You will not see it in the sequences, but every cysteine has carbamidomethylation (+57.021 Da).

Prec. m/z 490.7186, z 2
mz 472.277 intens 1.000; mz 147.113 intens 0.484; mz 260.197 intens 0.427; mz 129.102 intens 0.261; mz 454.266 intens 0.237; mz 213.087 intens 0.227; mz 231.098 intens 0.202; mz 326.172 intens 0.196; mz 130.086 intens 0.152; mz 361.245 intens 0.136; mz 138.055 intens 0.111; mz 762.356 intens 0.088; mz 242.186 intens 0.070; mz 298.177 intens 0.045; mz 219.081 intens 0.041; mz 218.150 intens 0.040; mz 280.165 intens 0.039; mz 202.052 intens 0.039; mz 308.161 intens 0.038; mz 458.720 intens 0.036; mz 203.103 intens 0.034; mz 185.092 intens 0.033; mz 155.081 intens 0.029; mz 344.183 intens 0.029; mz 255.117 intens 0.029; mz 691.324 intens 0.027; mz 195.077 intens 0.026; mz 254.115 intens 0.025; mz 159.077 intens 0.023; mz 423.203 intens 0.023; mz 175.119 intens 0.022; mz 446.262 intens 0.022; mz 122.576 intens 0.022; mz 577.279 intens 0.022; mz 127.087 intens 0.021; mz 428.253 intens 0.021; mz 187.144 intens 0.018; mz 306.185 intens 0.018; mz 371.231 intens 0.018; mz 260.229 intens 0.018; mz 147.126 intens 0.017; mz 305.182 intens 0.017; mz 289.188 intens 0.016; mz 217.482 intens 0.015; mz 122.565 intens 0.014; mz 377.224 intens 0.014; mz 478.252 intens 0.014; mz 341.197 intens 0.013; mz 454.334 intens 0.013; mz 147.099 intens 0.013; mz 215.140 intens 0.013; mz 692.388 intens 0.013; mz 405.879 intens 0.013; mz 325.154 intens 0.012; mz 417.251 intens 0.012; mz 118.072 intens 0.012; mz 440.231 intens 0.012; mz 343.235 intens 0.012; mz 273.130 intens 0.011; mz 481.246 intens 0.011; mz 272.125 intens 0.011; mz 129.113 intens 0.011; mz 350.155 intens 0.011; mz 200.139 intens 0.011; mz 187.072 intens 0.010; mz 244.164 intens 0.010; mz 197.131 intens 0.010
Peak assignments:
y1 147.113
y1-H2O 129.102
y1-NH3 130.086
y7 762.356
b2 219.081
y2 218.150
precursor-CH4SO(2+) 458.720
b2-CH4SO 155.081
y6 691.324
y5 577.279
y3 289.188
y4 417.251
y2-H2O 200.139
Call: AM[Oxidation]ANCQAAK
Probability correct: 99%
Modifications: oxidation on M2; Share of listed intensity explained: 26%; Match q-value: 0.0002; Taxon: Homo sapiens; Measured neutral mass: 979.423 Da; Residues whose order the peaks leave open: A1-M2

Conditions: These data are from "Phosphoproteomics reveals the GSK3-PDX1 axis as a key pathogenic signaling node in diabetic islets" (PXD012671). Organisms in this study: Homo sapiens and Mus musculus. Sample details: material: pancreatic islets. Digestion: trypsin. The peptide ions were fragmented by HCD; the mass spectrometer was Q Exactive.